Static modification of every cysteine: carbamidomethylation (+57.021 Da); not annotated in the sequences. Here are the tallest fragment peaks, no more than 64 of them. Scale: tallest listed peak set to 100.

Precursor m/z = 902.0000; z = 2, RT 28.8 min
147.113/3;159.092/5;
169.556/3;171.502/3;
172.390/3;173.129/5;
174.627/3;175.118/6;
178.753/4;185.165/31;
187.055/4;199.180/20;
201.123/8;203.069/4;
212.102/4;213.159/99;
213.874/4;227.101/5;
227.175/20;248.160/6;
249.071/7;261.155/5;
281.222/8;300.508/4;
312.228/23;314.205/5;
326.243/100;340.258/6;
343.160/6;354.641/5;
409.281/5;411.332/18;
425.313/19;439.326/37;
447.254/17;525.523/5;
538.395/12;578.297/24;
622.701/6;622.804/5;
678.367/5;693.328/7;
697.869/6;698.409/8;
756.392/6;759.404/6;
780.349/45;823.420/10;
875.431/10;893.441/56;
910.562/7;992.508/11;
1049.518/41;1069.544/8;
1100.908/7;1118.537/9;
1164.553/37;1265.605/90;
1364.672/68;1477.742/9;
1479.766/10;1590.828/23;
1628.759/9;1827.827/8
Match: VLLIVTDGVISDMAQTK (prob. 0.99)
Molecular formula: C79H139N19O26S
Bond coverage: 14 of 16
Protein: Copine-8 (CPNE8, Q86YQ8)
Species: Homo sapiens
Residues the ladder does not order: V1-L2, A14-Q15
Peak labels: 147.113 -> y1; 173.129 -> VT-CO internal; 185.165 -> a2; 199.180 -> LL-CO internal; 201.123 -> VT internal; 213.159 -> b2; 227.175 -> LL internal; 248.160 -> y2; 314.205 -> IVT internal; 326.243 -> b3; 340.258 -> LLI internal; 411.332 -> a4; 439.326 -> b4; 447.254 -> y4; 538.395 -> b5; 578.297 -> y5; 693.328 -> y6; 780.349 -> y7; 875.431 -> y8-H2O; 893.441 -> y8; 910.562 -> b9; 992.508 -> y9; 1049.518 -> y10; 1164.553 -> y11; 1265.605 -> y12; 1364.672 -> y13; 1477.742 -> y14; 1590.828 -> y15

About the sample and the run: Material from Homo sapiens was analysed. Recorded for this sample: strain: HEK293T; material: virus-like particles; genotype: GAG-eDHFR bait; treatment: methotrexate-linked reversine. Precursor fragmentation: HCD.